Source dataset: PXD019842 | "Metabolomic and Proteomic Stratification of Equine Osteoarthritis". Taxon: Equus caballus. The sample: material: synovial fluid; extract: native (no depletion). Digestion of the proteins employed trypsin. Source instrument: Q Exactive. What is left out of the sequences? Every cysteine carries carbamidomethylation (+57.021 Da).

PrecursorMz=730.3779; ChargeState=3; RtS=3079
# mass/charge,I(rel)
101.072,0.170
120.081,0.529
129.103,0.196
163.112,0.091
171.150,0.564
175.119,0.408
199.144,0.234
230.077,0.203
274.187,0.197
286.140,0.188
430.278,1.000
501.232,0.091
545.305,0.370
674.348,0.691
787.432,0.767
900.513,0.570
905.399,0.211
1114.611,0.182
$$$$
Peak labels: 430.278 (y4) | 787.432 (y7) | 674.348 (y6) | 900.513 (y8) | 171.150 (a2) | 120.081 (F immonium) | 175.119 (y1) | 545.305 (y5) | 199.144 (b2) | 905.399 (b8) | 230.077 (internal ND) | 274.187 (y2) | 286.140 (internal VAD) | 1114.611 (y10) | 101.072 (Q immonium)
Top candidate: VVNDDFSQVADVLLEDGVVR
ID confidence: very strong, 99%
Competing matches: none in contention
Monoisotopic mass: 2188.1012 Da
Precursor mass error: +4.9 ppm
Bond coverage: 10 of 19
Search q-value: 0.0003
Source protein: Dihydropyrimidinase (DPYS, A0A9L0RAI7)
Organism: Equus caballus
Observed mass: 2188.112 Da
Order taken from the database: N3-Q8, V9-A10, D11-V12, G17-V18